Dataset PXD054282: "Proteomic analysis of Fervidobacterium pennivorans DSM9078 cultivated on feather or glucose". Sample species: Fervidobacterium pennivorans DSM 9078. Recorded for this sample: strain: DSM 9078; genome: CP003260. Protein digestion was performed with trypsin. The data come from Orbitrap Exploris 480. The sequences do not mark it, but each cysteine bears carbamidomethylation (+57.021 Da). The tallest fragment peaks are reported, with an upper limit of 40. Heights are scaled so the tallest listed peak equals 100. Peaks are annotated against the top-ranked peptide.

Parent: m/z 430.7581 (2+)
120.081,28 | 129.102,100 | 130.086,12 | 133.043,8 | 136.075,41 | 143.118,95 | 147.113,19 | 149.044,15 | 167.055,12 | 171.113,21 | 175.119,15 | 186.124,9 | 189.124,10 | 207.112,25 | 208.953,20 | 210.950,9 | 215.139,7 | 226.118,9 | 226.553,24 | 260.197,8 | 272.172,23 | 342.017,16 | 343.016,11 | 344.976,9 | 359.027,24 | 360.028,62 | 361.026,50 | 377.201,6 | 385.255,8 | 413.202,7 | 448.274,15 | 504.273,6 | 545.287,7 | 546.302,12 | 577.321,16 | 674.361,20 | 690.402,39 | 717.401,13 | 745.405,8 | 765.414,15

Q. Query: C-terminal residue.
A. K, lysine.

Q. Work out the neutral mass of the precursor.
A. By the relation M = (m/z − 1.00728) × 2, M is 859.502 Da.

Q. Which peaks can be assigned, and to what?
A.
129.10 → y1-H2O
143.12 → a2
690.40 → y6
171.11 → b2
147.11 → y1
577.32 → y5
448.27 → y4
130.09 → y1-NH3
260.20 → y2

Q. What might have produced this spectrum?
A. {"GILESTLK": "98%"}

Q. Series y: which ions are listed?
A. y1, y2, y4, y5 and y6.